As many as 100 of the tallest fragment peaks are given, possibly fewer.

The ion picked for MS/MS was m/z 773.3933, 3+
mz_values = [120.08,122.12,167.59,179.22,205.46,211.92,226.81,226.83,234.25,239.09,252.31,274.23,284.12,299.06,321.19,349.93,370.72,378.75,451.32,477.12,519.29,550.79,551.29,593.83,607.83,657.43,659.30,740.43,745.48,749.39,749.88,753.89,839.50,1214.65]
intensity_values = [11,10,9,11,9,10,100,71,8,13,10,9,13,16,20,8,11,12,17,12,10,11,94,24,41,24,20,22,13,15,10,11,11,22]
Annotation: 321.19 is b(3)^2, 740.43 is b(4), 370.72 is b(4)^2, 839.50 is b(5), 551.29 is b(7)^2, 1214.65 is b(8), 607.83 is b(8)^2, 749.39 is b(11)^2, 284.12 is int PEG, 659.30 is int PEGLFD, 120.08 is F immonium
Best candidate: (tmtpro)-HQAVVM(ox)DLPEGLFDIENA
Est. probability: 85%
Also possible: (tmtpro)-HQAVVM(ox)DLPEGLFDLENA 5%
These differ only by I and L, which have the same mass.
Formula: C96[13C]7H161N23[15N]2O33S | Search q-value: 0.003 | Protein match: Ribosome maturation factor RimM (rimM, Q6ML96) | Taxon: Bdellovibrio bacteriovorus | Residues the ladder does not order: H1-A3, M6-D7, P9-G11, L12-A18

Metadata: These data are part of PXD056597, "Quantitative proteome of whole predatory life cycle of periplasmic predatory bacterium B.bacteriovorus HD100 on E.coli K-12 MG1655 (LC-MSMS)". The sample material stems from Bdellovibrio bacteriovorus HD100. Experimental condition: strain: HD100 and K-12 MG1655; material: cell pellet; genotype: wild type; medium: Ca/HEPES buffer. Protease used: trypsin. Analysis was carried out on Orbitrap Fusion Lumos.